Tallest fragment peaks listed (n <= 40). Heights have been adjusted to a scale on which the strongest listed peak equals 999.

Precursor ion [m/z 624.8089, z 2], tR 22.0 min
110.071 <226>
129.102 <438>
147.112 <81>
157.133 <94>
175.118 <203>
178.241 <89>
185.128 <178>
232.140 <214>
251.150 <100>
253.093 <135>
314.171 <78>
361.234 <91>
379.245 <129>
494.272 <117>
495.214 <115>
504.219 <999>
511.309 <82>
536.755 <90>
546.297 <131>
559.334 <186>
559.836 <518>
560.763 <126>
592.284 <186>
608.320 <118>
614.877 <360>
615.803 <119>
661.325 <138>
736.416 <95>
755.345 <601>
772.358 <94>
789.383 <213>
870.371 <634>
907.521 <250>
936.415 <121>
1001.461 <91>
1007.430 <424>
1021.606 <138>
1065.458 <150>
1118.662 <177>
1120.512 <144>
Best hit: KLHDYGASW[+15.9949]R, probability 70%
Identified fragments: 110.071 -> imm. H, 175.118 -> y1, 251.150 -> internal LH, 253.093 -> internal HD, 361.234 -> b3-H2O, 379.245 -> b3, 494.272 -> b4, 495.214 -> y8-H2O++, 504.219 -> y8++, 560.763 -> y9++, 592.284 -> y5, 615.803 -> p-H2O++, 755.345 -> y6, 870.371 -> y7, 1007.430 -> y8, 1120.512 -> y9

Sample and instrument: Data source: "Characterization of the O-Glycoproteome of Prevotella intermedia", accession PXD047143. Taxonomy: Prevotella intermedia ATCC 25611 = DSM 20706. The sample: strain: ATCC 25611. Digestion protease: trypsin. Instrument: Orbitrap Fusion Lumos, HCD.